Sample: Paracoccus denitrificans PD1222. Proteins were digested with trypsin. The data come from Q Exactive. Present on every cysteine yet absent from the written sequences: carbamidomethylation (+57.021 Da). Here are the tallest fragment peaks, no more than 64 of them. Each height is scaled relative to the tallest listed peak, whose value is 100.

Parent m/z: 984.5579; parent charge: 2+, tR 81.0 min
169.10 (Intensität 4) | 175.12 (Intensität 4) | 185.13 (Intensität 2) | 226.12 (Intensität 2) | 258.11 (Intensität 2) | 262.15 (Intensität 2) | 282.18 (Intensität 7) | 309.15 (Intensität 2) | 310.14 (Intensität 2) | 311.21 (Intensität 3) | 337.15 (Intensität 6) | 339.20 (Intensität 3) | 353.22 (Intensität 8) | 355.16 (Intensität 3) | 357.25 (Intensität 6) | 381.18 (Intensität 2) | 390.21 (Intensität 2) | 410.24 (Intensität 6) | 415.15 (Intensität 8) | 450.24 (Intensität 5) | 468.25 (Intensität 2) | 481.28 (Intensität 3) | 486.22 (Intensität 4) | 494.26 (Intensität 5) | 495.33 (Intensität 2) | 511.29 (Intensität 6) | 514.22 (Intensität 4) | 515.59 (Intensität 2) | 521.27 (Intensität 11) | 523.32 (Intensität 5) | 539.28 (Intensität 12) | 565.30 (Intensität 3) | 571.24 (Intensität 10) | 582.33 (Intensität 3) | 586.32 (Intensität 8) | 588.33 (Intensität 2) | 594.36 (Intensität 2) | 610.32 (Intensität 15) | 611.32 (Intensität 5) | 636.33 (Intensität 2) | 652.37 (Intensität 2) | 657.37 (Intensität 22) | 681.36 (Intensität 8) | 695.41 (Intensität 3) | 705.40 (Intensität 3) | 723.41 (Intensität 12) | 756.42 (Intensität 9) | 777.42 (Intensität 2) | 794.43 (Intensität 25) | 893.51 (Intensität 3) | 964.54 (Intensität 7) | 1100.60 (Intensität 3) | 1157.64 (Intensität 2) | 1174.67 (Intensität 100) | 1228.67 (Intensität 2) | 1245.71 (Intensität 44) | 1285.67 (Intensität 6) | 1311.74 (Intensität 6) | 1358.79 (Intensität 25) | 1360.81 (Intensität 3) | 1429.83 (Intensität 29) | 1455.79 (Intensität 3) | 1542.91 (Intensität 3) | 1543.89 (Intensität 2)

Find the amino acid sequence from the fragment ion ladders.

The neutral mass calculated from the precursor m/z 984.5579 and charge 2+ is 1967.101 Da.

y-ion series, C-terminus onward, starting at 19.018 (water plus a proton):
y1 175.12: +156.10 = R
y2 262.15: +87.03 = S
y3 390.21: +128.06 = Q
y? 657.37: +267.16 = a stretch of undetermined residues
y? 893.51: +236.14 = perhaps H + V (order unknown)
y? 964.54: +71.03 = A
y? 1245.71: +281.17 = a stretch of undetermined residues
y? 1358.79: +113.08 = L/I
y? 1429.83: +71.04 = A
y? 1542.91: +113.08 = L/I
Last y ion to MH+: 425.20 = a stretch of undetermined residues

b-ion ladder, read starting at the N-terminus, from a single proton (1.007):
b? 258.11: +257.10 = perhaps A + W, or C(+57.02) + P, or E + Q (order unknown)
b? 355.16: +97.05 = P
b? 539.28: +184.12 = perhaps A + L/I (order unknown)
b? 610.32: +71.04 = A
b? 723.41: +113.09 = L/I
b? 794.43: +71.02 = A
b? 1174.67: +380.24 = a stretch of undetermined residues
b? 1311.74: +137.07 = H

From b 355.16, y 1542.91 and the neutral mass: 71.05 = A
From b 794.43, y 964.54 and the neutral mass: 210.15 = perhaps L/I + P (order unknown)
From b 1174.67, y 893.51 and the neutral mass: 99.06 = V

From these steps alone: [257.10 Da]PALALA[210.15 Da]AVH[267.16 Da]QSR. L = Leu or Ile.

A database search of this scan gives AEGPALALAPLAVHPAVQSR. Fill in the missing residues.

AEG weighs 257.101, for the gap of 257.10.
PL weighs 210.137, for the gap of 210.15.
PAV weighs 267.158, for the gap of 267.16.
The whole peptide comes to 1967.095 Da, against 1967.101 measured.

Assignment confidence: secure
Marked peaks: {"175.12": "y1", "262.15": "y2", "390.21": "y3", "657.37": "y6", "893.51": "y8", "964.54": "y9", "1245.71": "y12", "1358.79": "y13", "1429.83": "y14", "1542.91": "y15", "258.11": "b3", "355.16": "b4", "539.28": "b6", "610.32": "b7", "723.41": "b8", "794.43": "b9", "1174.67": "b13", "1311.74": "b14", "1157.64": "y11-17", "1228.67": "y12-17", "337.15": "b4-18", "521.27": "b6-18", "705.40": "b8-18", "511.29": "a6", "582.33": "a7", "695.41": "a8", "169.10": "PA internal", "185.13": "AL internal", "226.12": "GPA internal", "282.18": "PAL internal", "339.20": "GPAL internal", "353.22": "PALA internal"}